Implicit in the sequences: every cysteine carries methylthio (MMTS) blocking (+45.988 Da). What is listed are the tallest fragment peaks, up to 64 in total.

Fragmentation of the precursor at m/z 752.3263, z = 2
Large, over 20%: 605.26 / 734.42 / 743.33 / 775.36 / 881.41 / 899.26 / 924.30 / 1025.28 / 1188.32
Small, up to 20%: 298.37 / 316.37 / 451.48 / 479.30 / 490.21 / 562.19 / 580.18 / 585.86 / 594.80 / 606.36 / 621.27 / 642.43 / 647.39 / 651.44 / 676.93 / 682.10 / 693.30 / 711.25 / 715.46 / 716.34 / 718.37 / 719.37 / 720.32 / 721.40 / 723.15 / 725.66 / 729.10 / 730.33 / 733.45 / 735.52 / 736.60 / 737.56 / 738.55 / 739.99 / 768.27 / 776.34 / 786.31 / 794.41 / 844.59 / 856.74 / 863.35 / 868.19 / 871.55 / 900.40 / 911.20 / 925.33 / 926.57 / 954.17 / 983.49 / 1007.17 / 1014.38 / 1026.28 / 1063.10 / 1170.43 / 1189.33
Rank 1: DSLYTCGIDDSLR
Conf.: 99%
Mass error: -0.1 ppm
Matched intensity: 74%
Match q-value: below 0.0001
Protein match: Actin-interacting protein 1 (BEMITA_LOCUS7366, A0A9P0ABW5)
Position in protein: 375-387
Taxon: Bemisia tabaci
Matched peaks:
b4	479.30
y4	490.21
b5-H2O	562.19
b5	580.18
y10²⁺	594.80
y5	605.26
y5+i	606.36
y11-H2O²⁺	642.43
y11²⁺	651.44
b6-H2O	711.25
y6	718.37
y6+i	719.37
b6	729.10
precursor-H2O²⁺	743.33
b7-H2O	768.27
y7	775.36
y7+i	776.34
b7	786.31
b8-H2O	881.41
b8	899.26
b8+i	900.40
y8	924.30
y8+i	925.33
b9	1014.38
y9	1025.28
y9+i	1026.28
y10-H2O	1170.43
y10	1188.32
y10+i	1189.33

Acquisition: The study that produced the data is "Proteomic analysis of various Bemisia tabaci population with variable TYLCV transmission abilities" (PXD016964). The sample is from Bemisia tabaci. The sample: material: whole adult insects; medium: cotton seedlings. Digest: trypsin. These spectra were measured on LTQ Orbitrap Velos. MS2 resolution: low (0.5 m/z tolerance).